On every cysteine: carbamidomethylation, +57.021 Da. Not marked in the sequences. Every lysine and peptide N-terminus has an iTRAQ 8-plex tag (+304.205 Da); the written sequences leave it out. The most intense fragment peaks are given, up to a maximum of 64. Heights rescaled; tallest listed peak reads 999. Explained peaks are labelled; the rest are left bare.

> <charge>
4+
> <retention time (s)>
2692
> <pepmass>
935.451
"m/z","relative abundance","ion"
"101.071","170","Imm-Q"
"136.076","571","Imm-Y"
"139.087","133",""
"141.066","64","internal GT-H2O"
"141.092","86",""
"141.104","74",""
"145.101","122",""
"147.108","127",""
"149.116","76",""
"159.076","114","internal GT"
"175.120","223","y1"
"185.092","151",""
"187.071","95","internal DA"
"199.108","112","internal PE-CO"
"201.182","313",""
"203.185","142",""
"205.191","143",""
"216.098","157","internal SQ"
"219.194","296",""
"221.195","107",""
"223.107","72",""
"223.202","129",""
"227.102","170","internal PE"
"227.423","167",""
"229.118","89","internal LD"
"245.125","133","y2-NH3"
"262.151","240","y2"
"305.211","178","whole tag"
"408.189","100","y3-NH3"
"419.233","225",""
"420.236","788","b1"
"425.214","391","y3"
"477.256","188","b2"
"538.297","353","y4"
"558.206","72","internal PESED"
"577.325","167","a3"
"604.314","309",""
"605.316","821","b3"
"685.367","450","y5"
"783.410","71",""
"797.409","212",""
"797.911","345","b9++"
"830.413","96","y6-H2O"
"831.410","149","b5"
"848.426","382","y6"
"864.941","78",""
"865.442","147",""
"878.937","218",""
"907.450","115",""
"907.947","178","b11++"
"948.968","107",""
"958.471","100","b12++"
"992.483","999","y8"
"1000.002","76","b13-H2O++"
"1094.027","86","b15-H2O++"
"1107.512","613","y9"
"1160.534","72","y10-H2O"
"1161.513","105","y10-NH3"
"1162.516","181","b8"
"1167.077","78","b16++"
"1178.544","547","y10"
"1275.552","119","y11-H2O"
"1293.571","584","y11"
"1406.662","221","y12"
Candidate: N(deam)GQPESEDKYGTTTSQLDADGSYFLYSR
Match probability: 99%
Chemical formula: C148[13C]14H244N40[15N]2O59
Calculated monoisotopic mass: 3737.7794 Da
Observed mass: 3737.775 Da
Order not shown by the fragments: P4-E5, S6-D8, Y10-G11, T13-Q16, G21-S22

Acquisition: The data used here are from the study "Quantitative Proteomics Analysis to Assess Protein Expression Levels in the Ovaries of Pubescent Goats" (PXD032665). Species: Capra hircus. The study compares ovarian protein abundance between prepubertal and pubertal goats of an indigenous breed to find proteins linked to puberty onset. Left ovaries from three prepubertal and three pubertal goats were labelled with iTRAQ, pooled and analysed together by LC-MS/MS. Experimental condition: strain: Anhui white goat; material: ovary; itraq mix: prepubertal and pubertal ovaries. Proteolysis: trypsin. For these measurements the instrument was Q Exactive HF.